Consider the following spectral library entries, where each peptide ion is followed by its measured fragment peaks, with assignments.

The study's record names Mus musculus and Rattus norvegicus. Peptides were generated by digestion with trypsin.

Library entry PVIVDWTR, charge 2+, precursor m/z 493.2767
102.055: 3,
110.071: 9,
115.086: 2,
120.080: 17,
129.102: 12,
130.065: 2,
130.086: 4,
133.065: 3,
136.076: 10,
143.118: 5,
147.112: 5,
155.080: 2,
157.133: 2,
158.092: 4 (y1-NH3),
159.077: 2,
159.091: 4 (imm W),
169.133: 100 (a2),
171.113: 4,
175.119: 17 (y1),
183.149: 2,
185.164: 7 (int. VI-CO),
187.107: 4 (int. VD-CO),
197.128: 63 (b2),
201.122: 2,
211.985: 2,
212.573: 3,
212.593: 3,
213.159: 4 (int. VI),
215.102: 2 (int. VD),
215.140: 2,
242.150: 2,
259.139: 4 (y2-NH3),
276.167: 2 (y2),
310.212: 8 (b3),
402.207: 2,
416.717: 3,
417.216: 3,
428.190: 2,
437.216: 2,
445.218: 2 (y3-NH3),
462.245: 35 (y3),
515.290: 5,
550.299: 2,
560.243: 3 (y4-NH3),
577.272: 19 (y4),
676.339: 42 (y5),
771.423: 2,
772.411: 2,
789.421: 97 (y6),
888.489: 31 (y7)
Est. probability: 0.99

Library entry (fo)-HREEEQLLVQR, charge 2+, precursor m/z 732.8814
101.071: 1 (imm Q),
110.071: 3 (imm H),
112.087: 3 (imm R-NH3),
116.071: 2,
117.147: 1,
117.758: 1,
129.102: 3,
157.109: 2 (y1-H2O),
158.092: 2 (y1-NH3),
165.078: 1,
166.061: 3 (b1),
171.538: 1,
175.119: 22 (y1),
183.112: 1,
201.123: 1,
212.967: 2,
212.987: 2,
218.798: 1,
226.118: 1,
228.134: 2 (int. VQ),
234.589: 1,
261.155: 2,
262.129: 3,
268.139: 3,
269.124: 2,
277.142: 2,
280.139: 2,
286.150: 7 (y2-NH3),
302.360: 1,
303.177: 5 (y2),
304.149: 2 (b2-H2O),
305.133: 3 (b2-NH3),
317.895: 1,
322.161: 5 (b2),
368.193: 1,
385.217: 3 (y3-NH3),
401.768: 1,
401.821: 2,
402.244: 4 (y3),
419.176: 7 (b6++),
423.214: 1,
434.173: 2 (b3-NH3),
451.206: 2 (b3),
461.722: 2,
475.718: 14 (b7++),
498.308: 2,
515.328: 3 (y4),
532.262: 4 (b8++),
580.245: 5 (b4),
581.791: 1 (b9++),
583.306: 1,
606.820: 2,
628.412: 2 (y5),
641.843: 1 (y10-NH3++),
650.352: 4 (y10++),
655.345: 3,
684.117: 1,
692.266: 2 (b5-NH3),
692.864: 1,
694.353: 2,
701.379: 1,
701.858: 3,
702.340: 2,
703.372: 2,
706.352: 2,
706.843: 3,
709.291: 8 (b5),
710.371: 4,
711.864: 3,
715.361: 13,
718.882: 4,
723.874: 100 (prec-H2O++),
756.473: 9 (y6),
757.485: 2 (y6 isotope),
820.324: 2 (b6-NH3),
837.352: 3 (b6),
885.512: 7 (y7),
922.435: 3 (a7),
933.403: 2 (b7-NH3),
950.429: 8 (b7),
1014.559: 6 (y8),
1035.500: 2,
1046.500: 1,
1061.529: 1,
1063.512: 10 (b8),
1125.585: 4 (y9-H2O),
1134.594: 2 (a9),
1135.571: 1,
1143.601: 11 (y9),
1144.586: 4 (y9 isotope),
1162.580: 11 (b9),
1262.635: 2 (a10),
1282.675: 2 (y10-NH3),
1290.639: 9 (b10),
1308.658: 2
Est. probability: 0.85

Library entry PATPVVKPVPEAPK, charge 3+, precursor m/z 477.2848
101.071: 5,
102.055: 3 (imm E),
104.053: 3,
110.071: 16,
119.049: 6,
120.080: 8,
129.102: 81 (y1-H2O),
130.086: 5 (y1-NH3),
131.081: 3,
136.075: 100,
141.102: 19 (a2),
143.118: 4,
147.112: 12 (y1),
159.076: 3,
159.112: 10,
169.097: 25 (b2),
169.133: 27,
173.092: 5,
175.119: 10,
178.086: 3,
187.108: 4,
197.128: 27,
199.108: 4,
202.082: 4,
210.025: 3,
213.056: 3,
223.107: 13,
226.118: 3,
226.154: 8 (y2-H2O),
227.102: 6,
228.169: 8,
233.092: 2,
244.165: 30 (y2),
244.191: 3,
245.993: 4,
251.011: 2,
251.103: 5,
252.134: 5 (b3-H2O),
256.129: 3,
267.109: 3,
270.145: 26 (b3),
280.165: 3,
287.135: 3,
294.181: 8 (int. PVP),
296.196: 14 (int. PVV),
298.139: 14 (int. PEA),
298.175: 6 (y3-NH3),
312.177: 39,
315.202: 11 (y3),
320.125: 4,
323.170: 6,
367.970: 3,
368.172: 4,
369.213: 7 (y7++),
397.242: 3 (int. TPVV),
399.349: 2,
404.229: 2,
405.220: 2,
422.240: 2,
424.293: 3 (int. PVVK),
427.207: 2,
433.261: 3 (y8++),
438.272: 5 (a5),
448.254: 5 (b5-H2O),
458.978: 2,
459.960: 4,
466.264: 14 (b5),
493.276: 4,
494.261: 8 (int. PVPEA),
496.230: 3,
497.221: 3,
498.218: 2,
514.235: 9,
523.278: 2,
537.337: 3 (a6),
541.297: 49 (y5),
547.321: 5 (b6-H2O),
565.334: 4 (b6),
580.312: 8,
580.854: 15 (y11++),
581.335: 6,
622.358: 3 (y6-H2O),
631.377: 6 (y12++),
638.279: 2,
640.364: 3 (y6),
648.376: 2,
657.888: 3 (y13-H2O++),
666.896: 5 (y13++),
667.280: 3,
677.296: 12,
678.299: 13,
737.417: 40 (y7),
743.369: 2,
790.375: 2,
865.513: 6 (y8),
905.421: 3,
917.542: 3,
964.581: 5 (y9),
975.444: 2,
992.460: 4
Est. probability: 0.99